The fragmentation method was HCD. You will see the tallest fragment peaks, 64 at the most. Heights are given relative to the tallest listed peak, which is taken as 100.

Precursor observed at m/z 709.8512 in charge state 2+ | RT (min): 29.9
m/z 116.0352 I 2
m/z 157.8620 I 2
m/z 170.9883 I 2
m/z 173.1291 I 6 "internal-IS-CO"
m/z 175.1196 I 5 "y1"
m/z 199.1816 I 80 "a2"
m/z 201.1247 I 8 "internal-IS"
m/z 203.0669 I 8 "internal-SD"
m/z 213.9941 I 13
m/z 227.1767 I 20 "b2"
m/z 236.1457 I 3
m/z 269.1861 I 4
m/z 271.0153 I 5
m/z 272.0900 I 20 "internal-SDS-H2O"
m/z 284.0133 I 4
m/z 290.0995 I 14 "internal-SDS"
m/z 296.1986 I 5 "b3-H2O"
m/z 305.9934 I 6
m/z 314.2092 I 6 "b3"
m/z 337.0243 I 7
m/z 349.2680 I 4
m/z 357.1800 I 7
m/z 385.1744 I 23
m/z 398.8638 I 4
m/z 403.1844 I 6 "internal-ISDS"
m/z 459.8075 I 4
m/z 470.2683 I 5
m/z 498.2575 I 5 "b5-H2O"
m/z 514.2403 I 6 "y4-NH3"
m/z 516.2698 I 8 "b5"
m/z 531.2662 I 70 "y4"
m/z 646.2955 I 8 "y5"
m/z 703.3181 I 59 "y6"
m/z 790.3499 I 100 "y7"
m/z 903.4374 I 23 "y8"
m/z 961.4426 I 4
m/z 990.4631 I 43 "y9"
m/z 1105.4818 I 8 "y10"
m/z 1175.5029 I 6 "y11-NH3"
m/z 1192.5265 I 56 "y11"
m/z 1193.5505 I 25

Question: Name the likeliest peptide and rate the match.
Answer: {"IISDSLSGDNNQR": "99%"}

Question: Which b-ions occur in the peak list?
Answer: b2, b3 and b5.

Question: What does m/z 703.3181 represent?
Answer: m/z 703.3181, ion y6, the last 6 residues (GDNNQR), charge 1+.

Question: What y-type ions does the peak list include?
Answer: y1, y4, y5, y6, y7, y8, y9, y10 and y11.